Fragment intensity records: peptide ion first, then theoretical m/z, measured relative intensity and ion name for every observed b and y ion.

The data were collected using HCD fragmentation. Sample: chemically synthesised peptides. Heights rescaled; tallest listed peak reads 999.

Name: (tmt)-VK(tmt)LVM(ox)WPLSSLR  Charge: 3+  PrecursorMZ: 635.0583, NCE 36
1528.933 40 b9
1231.764 20 b6
1217.671 30 y10
1104.587 40 y9
1045.684 50 b5
1005.519 110 y8
898.649 110 b4
865.028 30 b11++
858.483 340 y7
808.486 20 b10++
799.581 50 b3
787.968 70 y11++
764.970 50 b9++
721.454 80 b8++
686.497 50 b2
672.404 949 y6
664.912 10 b7++
616.385 330 b6++
575.351 130 y5
523.346 480 b5++
462.267 140 y4
449.828 999 b4++
429.745 20 y7++
400.294 679 b3++
375.235 50 y3
343.752 320 b2++
336.706 100 y6++
329.239 150 b1
288.203 50 y2
175.119 480 y1

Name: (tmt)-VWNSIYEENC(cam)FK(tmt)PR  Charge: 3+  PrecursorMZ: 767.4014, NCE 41
1785.879 40 y12
1671.836 50 y11
1584.804 50 y10
1471.720 300 y9
1364.668 40 b9
1308.657 220 y8
1250.625 50 b8
1179.614 200 y7
1121.583 100 b7
1063.543 30 b13++
1050.572 190 y6
992.540 170 b6
986.483 50 y13++
936.529 130 y5
893.443 90 y12++
836.422 60 y11++
829.477 460 b5
792.906 30 y10++
776.498 110 y4
736.364 100 y9++
716.393 999 b4
654.832 30 y8++
629.361 679 b3
590.311 130 y7++
525.789 140 y6++
515.318 360 b2
468.768 60 y5++
388.753 50 y4++
329.239 909 b1
272.172 899 y2
175.119 400 y1

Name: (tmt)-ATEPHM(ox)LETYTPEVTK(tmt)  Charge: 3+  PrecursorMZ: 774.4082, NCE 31
1409.773 60 y10
1296.688 70 y9
1167.646 110 y8
1066.598 110 y7
912.445 40 b6
903.535 250 y6
895.963 30 y13++
802.487 999 y5
765.409 200 b5
760.369 100 b11++
709.845 70 b10++
705.434 70 y4
628.313 230 b9++
577.789 360 b8++
576.392 130 y3
531.298 240 b3
513.268 190 b7++
477.323 190 y2
456.726 420 b6++
452.271 40 y6++
402.255 50 b2
401.747 110 y5++
383.208 290 b5++
376.276 110 y1

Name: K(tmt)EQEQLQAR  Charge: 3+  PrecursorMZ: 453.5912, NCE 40
872.468 40 b5
744.409 220 b4
615.357 370 y5
487.308 999 b2
374.215 400 y3
246.156 230 y2
244.158 50 b2++
175.119 879 y1